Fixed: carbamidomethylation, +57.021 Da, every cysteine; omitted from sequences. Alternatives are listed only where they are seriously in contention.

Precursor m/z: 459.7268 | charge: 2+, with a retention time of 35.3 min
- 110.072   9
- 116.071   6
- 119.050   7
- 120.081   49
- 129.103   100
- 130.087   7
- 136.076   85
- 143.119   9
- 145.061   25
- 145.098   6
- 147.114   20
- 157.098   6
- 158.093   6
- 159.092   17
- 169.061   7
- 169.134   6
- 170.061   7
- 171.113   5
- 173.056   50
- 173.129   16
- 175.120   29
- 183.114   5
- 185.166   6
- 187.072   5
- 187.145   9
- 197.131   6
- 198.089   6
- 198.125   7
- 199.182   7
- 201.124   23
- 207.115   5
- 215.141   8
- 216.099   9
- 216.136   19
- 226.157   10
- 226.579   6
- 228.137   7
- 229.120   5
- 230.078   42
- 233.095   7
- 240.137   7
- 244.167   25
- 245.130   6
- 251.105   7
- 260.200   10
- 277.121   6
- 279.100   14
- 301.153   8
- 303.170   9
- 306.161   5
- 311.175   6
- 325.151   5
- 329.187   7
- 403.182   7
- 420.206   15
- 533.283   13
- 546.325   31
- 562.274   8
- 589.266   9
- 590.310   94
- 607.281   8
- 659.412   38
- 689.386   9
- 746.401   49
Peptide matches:
- (+43.01)-EGVGLNMR (highly likely, 90%)
Molecular formula: C36H63N13O13S; Precursor mass error: +0.2 ppm; Matched intensity: 33%; Neutral mass: 917.439 Da; Residues the ladder does not order: none
Annotation:
175.12 → y1
306.16 → y2
420.21 → y3
533.28 → y4
590.31 → y5
689.39 → y6
746.40 → y7
173.06 → b1
230.08 → b2
158.09 → y1-NH3
403.18 → y3-NH3
145.06 → a1
301.15 → a3

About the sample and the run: In terms of species, the sample is from Arabidopsis thaliana. Proteolysis: trypsin. Fragmentation was carried out by HCD, with Orbitrap Exploris 240 as the instrument.